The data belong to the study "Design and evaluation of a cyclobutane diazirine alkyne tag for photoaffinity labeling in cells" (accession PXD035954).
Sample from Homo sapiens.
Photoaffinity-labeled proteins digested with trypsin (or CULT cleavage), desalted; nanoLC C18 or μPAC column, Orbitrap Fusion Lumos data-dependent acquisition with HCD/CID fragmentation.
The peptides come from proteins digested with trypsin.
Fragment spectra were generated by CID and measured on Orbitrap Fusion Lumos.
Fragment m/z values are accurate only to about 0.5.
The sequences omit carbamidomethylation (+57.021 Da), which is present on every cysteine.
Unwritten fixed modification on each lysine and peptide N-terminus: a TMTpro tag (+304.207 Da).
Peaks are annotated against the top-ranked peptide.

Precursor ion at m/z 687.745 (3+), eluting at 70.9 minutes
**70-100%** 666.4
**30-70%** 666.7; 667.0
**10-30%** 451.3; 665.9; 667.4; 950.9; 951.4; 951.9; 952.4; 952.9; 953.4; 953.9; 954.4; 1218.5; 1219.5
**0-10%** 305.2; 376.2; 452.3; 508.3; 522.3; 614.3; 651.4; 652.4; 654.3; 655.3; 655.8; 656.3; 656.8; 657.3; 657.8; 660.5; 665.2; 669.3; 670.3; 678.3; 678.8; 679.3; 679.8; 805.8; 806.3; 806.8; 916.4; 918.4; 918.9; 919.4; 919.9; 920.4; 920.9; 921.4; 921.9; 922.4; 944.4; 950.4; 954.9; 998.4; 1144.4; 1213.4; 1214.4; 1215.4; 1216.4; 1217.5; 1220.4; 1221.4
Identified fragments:
376.2	b1
451.3	y1
452.3	y1 M+1
652.4	b3
918.4	b6-H2O
Top hit: AM[+15.9949]ENIGELKK, 90%
Modifications: oxidation on M2
Bonds covered: 3 of 9
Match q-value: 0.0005
Order not shown by the fragments: M2-E3, N4-K9